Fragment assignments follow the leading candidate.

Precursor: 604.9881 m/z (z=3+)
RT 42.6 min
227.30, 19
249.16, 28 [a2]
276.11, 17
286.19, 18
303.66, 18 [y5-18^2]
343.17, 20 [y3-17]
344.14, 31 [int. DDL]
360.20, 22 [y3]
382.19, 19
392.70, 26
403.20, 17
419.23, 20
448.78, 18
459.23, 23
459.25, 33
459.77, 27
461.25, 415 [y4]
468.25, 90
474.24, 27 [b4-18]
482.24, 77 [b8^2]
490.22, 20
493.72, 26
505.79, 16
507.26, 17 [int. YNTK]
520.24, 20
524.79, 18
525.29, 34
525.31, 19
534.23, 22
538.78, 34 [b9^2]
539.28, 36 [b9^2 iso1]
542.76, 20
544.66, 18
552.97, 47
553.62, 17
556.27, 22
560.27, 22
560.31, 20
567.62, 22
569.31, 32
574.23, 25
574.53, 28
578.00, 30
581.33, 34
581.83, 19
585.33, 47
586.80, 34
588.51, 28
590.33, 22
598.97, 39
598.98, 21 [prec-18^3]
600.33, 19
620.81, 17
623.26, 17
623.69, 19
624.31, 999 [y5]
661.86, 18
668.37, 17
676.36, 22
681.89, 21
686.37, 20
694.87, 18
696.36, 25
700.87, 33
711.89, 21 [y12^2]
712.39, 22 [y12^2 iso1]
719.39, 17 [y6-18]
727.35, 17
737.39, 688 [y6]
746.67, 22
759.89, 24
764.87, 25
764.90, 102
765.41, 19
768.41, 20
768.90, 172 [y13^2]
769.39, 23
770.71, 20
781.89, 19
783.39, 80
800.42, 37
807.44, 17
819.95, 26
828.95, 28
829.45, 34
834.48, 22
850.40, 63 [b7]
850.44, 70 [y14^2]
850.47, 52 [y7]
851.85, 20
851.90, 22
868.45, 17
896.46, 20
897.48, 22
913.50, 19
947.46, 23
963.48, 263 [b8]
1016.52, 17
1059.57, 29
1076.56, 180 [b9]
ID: LYNTKDDLLLYTNAR, 0.99
Bond coverage: 9 of 14
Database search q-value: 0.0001
From protein: Olfactomedin 4 (OLFM4, F1MVJ8)
Residues: 335-349

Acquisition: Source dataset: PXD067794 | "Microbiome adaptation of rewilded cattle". Organism of origin: Bos taurus. Experimental condition: material: feces; setting: rewilded free-ranging herd, forest and coastal foraging; extract: microbial cell protein, in-gel tryptic digest. The protease here was trypsin. The experiment used timsTOF Pro as its mass spectrometer.